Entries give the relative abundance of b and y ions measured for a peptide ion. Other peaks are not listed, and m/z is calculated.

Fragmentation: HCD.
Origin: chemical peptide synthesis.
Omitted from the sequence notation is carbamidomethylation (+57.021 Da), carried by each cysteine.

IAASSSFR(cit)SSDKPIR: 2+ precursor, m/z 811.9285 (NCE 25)
175.119 16 y1
185.128 21 b2
256.166 14 b3
343.198 10 b4
385.256 56 y3
513.351 100 y4
597.317 8 y10^2
628.378 2 y5
640.833 14 y11^2
664.330 9 b7
684.349 36 y12^2
715.410 14 y6
719.868 74 y13^2
755.386 35 y14^2
802.442 88 y7
821.415 9 b8
959.527 21 y8
1106.595 14 y9
1110.506 43 b11
1193.627 21 y10
1238.601 14 b12
1280.659 17 y11
1367.691 5 y12
1438.729 8 y13
1448.738 4 b14

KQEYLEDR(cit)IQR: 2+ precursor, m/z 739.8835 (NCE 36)
175.119 100 y1
257.161 89 b2
303.178 61 y2
386.203 64 b3
416.262 68 y3
549.267 21 b4
573.347 79 y4
662.351 18 b5
688.374 57 y5
791.393 11 b6
817.416 71 y6
906.420 21 b7
930.500 64 y7
1093.564 64 y8
1222.606 68 y9
1350.665 25 y10

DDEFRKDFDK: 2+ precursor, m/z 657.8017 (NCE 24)
147.113 32 y1
262.140 14 y2
360.104 2 b3
409.208 37 y3
478.253 22 y7^2
524.235 8 y4
527.235 5 b8^2
542.775 79 y8^2
584.749 100 b9^2
600.288 79 y9^2
652.330 4 y5
663.273 2 b5
791.368 8 b6
808.431 2 y6
906.395 41 b7
1053.464 12 b8
1168.491 44 b9

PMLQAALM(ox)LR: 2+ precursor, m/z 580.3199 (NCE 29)
175.119 10 y1
229.101 100 b2
342.185 48 b3
435.238 12 y3
470.243 13 b4
548.323 57 y4
619.360 34 y5
690.397 74 y6
818.455 73 y7
931.539 92 y8
1062.580 16 y9

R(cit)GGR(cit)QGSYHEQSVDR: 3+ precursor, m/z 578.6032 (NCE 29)
175.119 12 y1
215.114 3 b2
272.135 5 b3
290.146 3 y2
367.177 5 y6^2
389.214 2 y3
429.220 2 b4
435.707 15 y7^2
476.246 11 y4
517.239 11 y8^2
560.755 12 y9^2
589.265 100 y10^2
604.305 16 y5
653.295 60 y11^2
731.837 2 y12^2
733.348 20 y6
760.348 8 y13^2
780.345 28 b14^2
788.859 16 y14^2
870.406 8 y7
1033.470 1 y8
1177.523 2 y10

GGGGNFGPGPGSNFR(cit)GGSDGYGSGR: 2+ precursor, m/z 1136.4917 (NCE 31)
175.119 3 y1
232.140 9 y2
319.172 9 y3
376.194 28 y4
490.204 10 b6
539.257 3 y5
547.226 5 b7
596.279 65 y6
701.300 10 b9
711.306 12 y7
786.345 11 y16^2
798.338 6 y8
814.856 3 y17^2
855.359 37 y9
863.382 58 y18^2
891.893 30 y19^2
912.381 100 y10
965.427 12 y20^2
1056.449 4 b13
1069.466 13 y11
1216.534 6 y12
1571.683 16 y16
1628.705 4 y17
1725.758 6 y18
1782.779 4 y19